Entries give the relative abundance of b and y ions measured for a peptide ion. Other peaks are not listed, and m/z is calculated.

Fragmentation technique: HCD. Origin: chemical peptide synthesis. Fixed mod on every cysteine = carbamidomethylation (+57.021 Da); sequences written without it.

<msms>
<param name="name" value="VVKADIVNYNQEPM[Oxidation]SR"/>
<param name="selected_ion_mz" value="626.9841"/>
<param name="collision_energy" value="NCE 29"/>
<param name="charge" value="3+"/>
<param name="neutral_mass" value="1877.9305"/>
<msms>
  <pt Mz="175.119" height="67" label="y1"/>
  <pt Mz="199.144" height="103" label="b2"/>
  <pt Mz="253.623" height="211" label="y4 2+"/>
  <pt Mz="262.151" height="58" label="y2"/>
  <pt Mz="327.239" height="13" label="b3"/>
  <pt Mz="398.276" height="16" label="b4"/>
  <pt Mz="409.186" height="20" label="y3"/>
  <pt Mz="420.253" height="66" label="b8 2+"/>
  <pt Mz="439.195" height="17" label="y7 2+"/>
  <pt Mz="501.785" height="40" label="b9 2+"/>
  <pt Mz="506.239" height="1000" label="y4"/>
  <pt Mz="513.303" height="103" label="b5"/>
  <pt Mz="520.727" height="16" label="y8 2+"/>
  <pt Mz="558.806" height="21" label="b10 2+"/>
  <pt Mz="622.835" height="56" label="b11 2+"/>
  <pt Mz="626.387" height="372" label="b6"/>
  <pt Mz="635.282" height="433" label="y5"/>
  <pt Mz="687.357" height="12" label="b12 2+"/>
  <pt Mz="725.456" height="213" label="b7"/>
  <pt Mz="763.340" height="310" label="y6"/>
  <pt Mz="839.499" height="328" label="b8"/>
  <pt Mz="840.904" height="61" label="y14 2+"/>
  <pt Mz="877.383" height="274" label="y7"/>
  <pt Mz="1002.562" height="62" label="b9"/>
  <pt Mz="1040.447" height="78" label="y8"/>
  <pt Mz="1116.605" height="58" label="b10"/>
  <pt Mz="1154.490" height="43" label="y9"/>
</msms>
</msms>

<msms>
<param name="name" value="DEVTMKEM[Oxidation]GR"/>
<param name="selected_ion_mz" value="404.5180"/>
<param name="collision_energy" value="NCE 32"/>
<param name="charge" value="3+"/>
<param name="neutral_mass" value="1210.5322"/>
<msms>
  <pt Mz="175.119" height="483" label="y1"/>
  <pt Mz="232.140" height="147" label="y2"/>
  <pt Mz="245.077" height="1000" label="b2"/>
  <pt Mz="318.660" height="669" label="y5 2+"/>
  <pt Mz="379.176" height="190" label="y3"/>
  <pt Mz="384.181" height="514" label="y6 2+"/>
  <pt Mz="434.704" height="860" label="y7 2+"/>
  <pt Mz="484.239" height="207" label="y8 2+"/>
  <pt Mz="508.218" height="675" label="y4"/>
  <pt Mz="636.313" height="794" label="y5"/>
  <pt Mz="767.354" height="248" label="y6"/>
  <pt Mz="868.402" height="63" label="y7"/>
</msms>
</msms>

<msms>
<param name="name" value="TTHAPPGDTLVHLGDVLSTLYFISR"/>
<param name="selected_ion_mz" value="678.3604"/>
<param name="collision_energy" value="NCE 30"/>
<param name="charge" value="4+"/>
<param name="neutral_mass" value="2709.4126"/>
<msms>
  <pt Mz="175.119" height="70" label="y1"/>
  <pt Mz="261.655" height="10" label="y4 2+"/>
  <pt Mz="262.151" height="84" label="y2"/>
  <pt Mz="340.162" height="162" label="b3"/>
  <pt Mz="343.187" height="39" label="y5 2+"/>
  <pt Mz="375.235" height="209" label="y3"/>
  <pt Mz="399.729" height="7" label="y6 2+"/>
  <pt Mz="411.199" height="419" label="b4"/>
  <pt Mz="508.251" height="8" label="b5"/>
  <pt Mz="522.303" height="499" label="y4"/>
  <pt Mz="604.648" height="20" label="b18 3+"/>
  <pt Mz="614.309" height="45" label="b12 2+"/>
  <pt Mz="662.326" height="7" label="b7"/>
  <pt Mz="670.852" height="48" label="b13 2+"/>
  <pt Mz="685.367" height="1000" label="y5"/>
  <pt Mz="699.362" height="8" label="b14 2+"/>
  <pt Mz="756.876" height="345" label="b15 2+"/>
  <pt Mz="777.353" height="28" label="b8"/>
  <pt Mz="798.451" height="163" label="y6"/>
  <pt Mz="806.410" height="684" label="b16 2+"/>
  <pt Mz="862.952" height="199" label="b17 2+"/>
  <pt Mz="878.400" height="9" label="b9"/>
  <pt Mz="899.499" height="111" label="y7"/>
  <pt Mz="906.468" height="47" label="b18 2+"/>
  <pt Mz="956.992" height="48" label="b19 2+"/>
  <pt Mz="986.531" height="155" label="y8"/>
  <pt Mz="991.484" height="12" label="b10"/>
  <pt Mz="1013.534" height="29" label="b20 2+"/>
  <pt Mz="1090.553" height="37" label="b11"/>
  <pt Mz="1227.612" height="8" label="b12"/>
</msms>
</msms>

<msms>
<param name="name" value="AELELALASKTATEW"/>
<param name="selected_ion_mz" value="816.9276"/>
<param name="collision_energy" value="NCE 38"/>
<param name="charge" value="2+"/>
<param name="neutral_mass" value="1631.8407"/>
<msms>
  <pt Mz="201.087" height="1000" label="b2"/>
  <pt Mz="205.097" height="263" label="y1"/>
  <pt Mz="314.171" height="703" label="b3"/>
  <pt Mz="334.140" height="35" label="y2"/>
  <pt Mz="435.187" height="23" label="y3"/>
  <pt Mz="443.214" height="284" label="b4"/>
  <pt Mz="506.225" height="8" label="y4"/>
  <pt Mz="539.282" height="6" label="y10 2+"/>
  <pt Mz="556.298" height="92" label="b5"/>
  <pt Mz="607.272" height="10" label="y5"/>
  <pt Mz="627.335" height="124" label="b6"/>
  <pt Mz="735.367" height="74" label="y6"/>
  <pt Mz="740.419" height="34" label="b7"/>
  <pt Mz="811.456" height="13" label="b8"/>
  <pt Mz="822.399" height="68" label="y7"/>
  <pt Mz="893.436" height="55" label="y8"/>
  <pt Mz="1006.520" height="25" label="y9"/>
  <pt Mz="1026.583" height="6" label="b10"/>
  <pt Mz="1077.557" height="20" label="y10"/>
  <pt Mz="1127.631" height="21" label="b11"/>
  <pt Mz="1190.642" height="7" label="y11"/>
  <pt Mz="1198.668" height="9" label="b12"/>
</msms>
</msms>

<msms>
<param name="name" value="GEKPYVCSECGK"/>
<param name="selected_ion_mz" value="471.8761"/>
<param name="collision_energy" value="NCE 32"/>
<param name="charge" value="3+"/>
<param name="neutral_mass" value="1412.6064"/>
<msms>
  <pt Mz="147.113" height="231" label="y1"/>
  <pt Mz="187.071" height="186" label="b2"/>
  <pt Mz="204.134" height="290" label="y2"/>
  <pt Mz="315.166" height="109" label="b3"/>
  <pt Mz="364.165" height="711" label="y3"/>
  <pt Mz="370.639" height="222" label="y6 2+"/>
  <pt Mz="412.219" height="59" label="b4"/>
  <pt Mz="420.173" height="36" label="y7 2+"/>
  <pt Mz="493.208" height="279" label="y4"/>
  <pt Mz="575.282" height="905" label="b5"/>
  <pt Mz="580.240" height="1000" label="y5"/>
  <pt Mz="614.278" height="256" label="y10 2+"/>
  <pt Mz="740.270" height="852" label="y6"/>
  <pt Mz="839.339" height="73" label="y7"/>
  <pt Mz="1099.455" height="83" label="y9"/>
</msms>
</msms>

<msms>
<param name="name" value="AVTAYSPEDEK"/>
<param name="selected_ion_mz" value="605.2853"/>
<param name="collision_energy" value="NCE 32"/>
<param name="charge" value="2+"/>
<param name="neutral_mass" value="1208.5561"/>
<msms>
  <pt Mz="147.113" height="41" label="y1"/>
  <pt Mz="171.113" height="585" label="b2"/>
  <pt Mz="272.160" height="262" label="b3"/>
  <pt Mz="276.155" height="172" label="y2"/>
  <pt Mz="309.142" height="29" label="y5 2+"/>
  <pt Mz="343.198" height="70" label="b4"/>
  <pt Mz="352.659" height="5" label="y6 2+"/>
  <pt Mz="391.182" height="157" label="y3"/>
  <pt Mz="434.190" height="29" label="y7 2+"/>
  <pt Mz="506.261" height="11" label="b5"/>
  <pt Mz="520.225" height="58" label="y4"/>
  <pt Mz="520.233" height="58" label="y9 2+"/>
  <pt Mz="593.293" height="4" label="b6"/>
  <pt Mz="617.278" height="1000" label="y5"/>
  <pt Mz="704.310" height="778" label="y6"/>
  <pt Mz="867.373" height="921" label="y7"/>
  <pt Mz="938.410" height="360" label="y8"/>
  <pt Mz="1039.458" height="633" label="y9"/>
  <pt Mz="1138.526" height="5" label="y10"/>
</msms>
</msms>